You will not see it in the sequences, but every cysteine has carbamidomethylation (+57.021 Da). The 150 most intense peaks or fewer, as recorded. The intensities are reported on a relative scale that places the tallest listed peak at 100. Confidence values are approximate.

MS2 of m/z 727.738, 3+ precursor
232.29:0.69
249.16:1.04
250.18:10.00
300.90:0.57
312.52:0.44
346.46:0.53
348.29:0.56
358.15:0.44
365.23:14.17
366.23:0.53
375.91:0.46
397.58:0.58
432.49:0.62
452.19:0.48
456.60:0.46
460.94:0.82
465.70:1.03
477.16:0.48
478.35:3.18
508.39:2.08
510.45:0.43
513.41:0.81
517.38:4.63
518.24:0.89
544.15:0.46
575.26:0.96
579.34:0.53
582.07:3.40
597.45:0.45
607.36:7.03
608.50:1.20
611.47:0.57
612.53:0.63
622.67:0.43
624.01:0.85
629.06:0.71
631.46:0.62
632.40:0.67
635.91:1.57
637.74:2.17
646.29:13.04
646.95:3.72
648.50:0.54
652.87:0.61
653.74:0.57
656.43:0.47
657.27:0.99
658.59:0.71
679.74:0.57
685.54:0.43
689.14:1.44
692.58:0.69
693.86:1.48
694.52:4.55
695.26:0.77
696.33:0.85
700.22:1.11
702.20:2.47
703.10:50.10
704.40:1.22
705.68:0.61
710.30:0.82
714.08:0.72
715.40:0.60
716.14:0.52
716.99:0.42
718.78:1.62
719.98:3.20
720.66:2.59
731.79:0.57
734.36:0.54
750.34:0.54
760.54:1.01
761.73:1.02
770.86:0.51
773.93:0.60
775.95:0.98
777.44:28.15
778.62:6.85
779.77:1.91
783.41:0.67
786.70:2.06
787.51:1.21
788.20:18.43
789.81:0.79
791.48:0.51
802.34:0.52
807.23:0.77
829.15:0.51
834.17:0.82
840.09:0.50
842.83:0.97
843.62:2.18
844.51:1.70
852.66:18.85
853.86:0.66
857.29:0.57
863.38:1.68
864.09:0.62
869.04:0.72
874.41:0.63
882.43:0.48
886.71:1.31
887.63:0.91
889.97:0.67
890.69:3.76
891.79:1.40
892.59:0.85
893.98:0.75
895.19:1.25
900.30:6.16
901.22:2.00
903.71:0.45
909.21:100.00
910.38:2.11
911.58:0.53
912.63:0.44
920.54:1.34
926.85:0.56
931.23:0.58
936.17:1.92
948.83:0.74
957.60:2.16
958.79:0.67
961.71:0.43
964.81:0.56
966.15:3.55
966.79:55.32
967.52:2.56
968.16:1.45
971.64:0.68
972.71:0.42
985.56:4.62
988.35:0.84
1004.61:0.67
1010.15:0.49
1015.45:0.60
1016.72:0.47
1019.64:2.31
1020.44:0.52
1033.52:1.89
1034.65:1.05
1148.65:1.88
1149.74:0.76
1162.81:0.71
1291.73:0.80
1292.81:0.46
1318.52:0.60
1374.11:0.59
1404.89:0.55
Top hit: R[Label:13C(6)]PFTQNLGLEELGIELDPK[Label:13C(6)]
Est. probability: 99%
Calculated monoisotopic mass: 2180.1880 Da; Protein: Dihydrolipoyl dehydrogenase, mitochondrial (Dld, O08749); Residues: 316-334; Protein's organism: Mus musculus; Observed mass: 2180.192 Da; Order not fixed by the main ion series: R1-L9, G13-I14, P18-K19
Ion assignments:
250.18,y2
365.23,y3
366.23,y3 13C
478.35,y4
517.38,b9^2
582.07,b10^2
607.36,y5
608.50,y5 13C
646.29,b11^2
703.10,b12^2
777.44,y7
778.62,y7 13C
788.20,b14^2
843.62,b15-H2O^2
852.66,b15^2
890.69,y8
891.79,y8 13C
909.21,b16^2
957.60,b17-H2O^2
966.79,b17^2
1019.64,y9

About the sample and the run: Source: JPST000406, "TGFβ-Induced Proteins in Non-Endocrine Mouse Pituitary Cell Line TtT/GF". The material is from Mus musculus. Digestion enzyme: trypsin. For these measurements the instrument was LTQ Orbitrap. The fragment scans are low resolution (about ±0.5 m/z).